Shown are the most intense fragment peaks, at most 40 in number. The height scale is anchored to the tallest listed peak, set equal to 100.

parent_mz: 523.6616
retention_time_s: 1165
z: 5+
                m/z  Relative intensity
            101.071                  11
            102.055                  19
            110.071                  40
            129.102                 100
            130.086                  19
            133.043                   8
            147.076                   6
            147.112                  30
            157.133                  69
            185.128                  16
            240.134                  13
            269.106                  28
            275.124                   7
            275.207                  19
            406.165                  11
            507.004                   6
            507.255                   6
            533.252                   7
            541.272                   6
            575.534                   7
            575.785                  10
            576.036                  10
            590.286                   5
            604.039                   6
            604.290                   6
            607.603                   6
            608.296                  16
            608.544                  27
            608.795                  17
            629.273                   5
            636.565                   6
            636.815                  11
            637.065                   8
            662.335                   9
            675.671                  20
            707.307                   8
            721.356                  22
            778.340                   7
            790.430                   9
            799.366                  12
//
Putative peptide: ALMHHPDRHSGASAEVQKEEEKK 0.90
PTMs: none
Molecular formula: C109H176N36O37S
Calculated monoisotopic mass: 2613.2718 Da
Explained intensity: 71%
Bond coverage: 9 of 22
Species: Homo sapiens
Precursor neutral mass: 2613.272 Da
Fragment ions: {"101.071": "imm(Q)", "102.055": "imm(E)", "110.071": "imm(H)", "129.102": "y(1)-H2O", "130.086": "y(1)-NH3", "147.112": "y(1)", "157.133": "a(2)", "185.128": "b(2)", "269.106": "internal MH", "275.124": "internal HH", "275.207": "y(2)", "406.165": "internal MHH", "507.255": "y(14) 3+", "533.252": "b(15) 3+", "590.286": "b(5)", "662.335": "y(5)", "675.671": "y(18) 3+", "721.356": "y(19) 3+", "790.430": "y(6)", "799.366": "b(15) 2+"}

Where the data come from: Derived from Homo sapiens. Enzymatic digestion was performed using trypsin. Note that fragmentation was by HCD.